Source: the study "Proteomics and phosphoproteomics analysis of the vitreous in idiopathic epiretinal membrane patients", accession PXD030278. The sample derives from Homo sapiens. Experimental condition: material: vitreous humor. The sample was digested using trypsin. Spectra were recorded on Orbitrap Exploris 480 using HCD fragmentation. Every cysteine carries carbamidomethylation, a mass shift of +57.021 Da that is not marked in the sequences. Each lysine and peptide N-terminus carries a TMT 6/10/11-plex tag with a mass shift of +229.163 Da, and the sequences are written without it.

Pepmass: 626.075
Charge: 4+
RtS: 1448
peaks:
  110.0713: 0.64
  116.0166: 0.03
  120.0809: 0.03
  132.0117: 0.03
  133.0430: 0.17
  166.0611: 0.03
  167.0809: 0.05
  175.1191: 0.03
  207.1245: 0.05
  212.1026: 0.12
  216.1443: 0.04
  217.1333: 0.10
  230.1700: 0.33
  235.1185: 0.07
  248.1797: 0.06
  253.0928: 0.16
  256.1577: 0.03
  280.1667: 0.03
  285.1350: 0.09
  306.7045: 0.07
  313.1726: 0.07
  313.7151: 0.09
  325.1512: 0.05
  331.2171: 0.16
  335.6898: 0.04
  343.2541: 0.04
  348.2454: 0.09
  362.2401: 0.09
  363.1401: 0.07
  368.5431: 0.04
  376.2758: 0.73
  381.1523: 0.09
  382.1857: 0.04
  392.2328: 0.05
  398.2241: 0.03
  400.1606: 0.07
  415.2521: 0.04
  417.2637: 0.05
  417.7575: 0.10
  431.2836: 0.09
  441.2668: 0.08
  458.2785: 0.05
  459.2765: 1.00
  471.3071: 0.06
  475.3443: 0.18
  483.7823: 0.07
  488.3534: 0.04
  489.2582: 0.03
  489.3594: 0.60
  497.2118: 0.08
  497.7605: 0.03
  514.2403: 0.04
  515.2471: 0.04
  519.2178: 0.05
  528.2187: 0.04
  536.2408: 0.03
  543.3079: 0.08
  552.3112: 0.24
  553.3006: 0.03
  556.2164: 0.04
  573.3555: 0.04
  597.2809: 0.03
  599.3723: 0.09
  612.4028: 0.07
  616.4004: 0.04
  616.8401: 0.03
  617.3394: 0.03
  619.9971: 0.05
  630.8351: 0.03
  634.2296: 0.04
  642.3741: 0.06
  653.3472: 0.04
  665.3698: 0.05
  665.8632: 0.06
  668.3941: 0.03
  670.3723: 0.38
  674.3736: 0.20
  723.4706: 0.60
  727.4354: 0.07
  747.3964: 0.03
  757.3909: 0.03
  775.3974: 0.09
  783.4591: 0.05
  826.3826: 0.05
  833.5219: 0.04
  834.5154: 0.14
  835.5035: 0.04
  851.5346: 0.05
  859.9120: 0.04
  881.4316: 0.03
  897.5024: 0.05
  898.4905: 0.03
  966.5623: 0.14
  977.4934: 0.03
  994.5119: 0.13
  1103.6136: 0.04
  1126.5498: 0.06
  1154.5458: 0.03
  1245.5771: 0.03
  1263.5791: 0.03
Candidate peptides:
  TQPNLD(-18.01)NCPFHDQPHLK	80%
Assignments: 376.2758 is y(1), 489.3594 is y(2), 313.7151 is y(3)^2, 723.4706 is y(4), 362.2401 is y(4)^2, 851.5346 is y(5), 966.5623 is y(6), 483.7823 is y(6)^2, 1103.6136 is y(7), 552.3112 is y(7)^2, 368.5431 is y(7)^3, 674.3736 is y(9)^2, 859.9120 is y(12)^2, 331.2171 is b(1), 459.2765 is b(2), 670.3723 is b(4), 783.4591 is b(5), 994.5119 is b(7), 1154.5458 is b(8), 417.7575 is y(5)-17^2, 543.3079 is y(7)-18^2, 616.8401 is y(8)-18^2, 617.3394 is y(8)-17^2, 665.3698 is y(9)-18^2, 665.8632 is y(9)-17^2, 441.2668 is b(2)-18, 653.3472 is b(4)-17, 977.4934 is b(7)-17, 431.2836 is a(2), 642.3741 is a(4), 1126.5498 is a(8), 207.1245 is internal PH-28, 212.1026 is internal PN, 235.1185 is internal PH, 253.0928 is internal HD, 285.1350 is internal FH, 325.1512 is internal NLD(-18.01), 381.1523 is internal HDQ, 382.1857 is internal PFH, 400.1606 is internal FHD, 497.2118 is internal PFHD, 528.2187 is internal FHDQ, 110.0713 is imm H, 120.0809 is imm F, 133.0430 is imm C(cam), 230.1700 is tag ion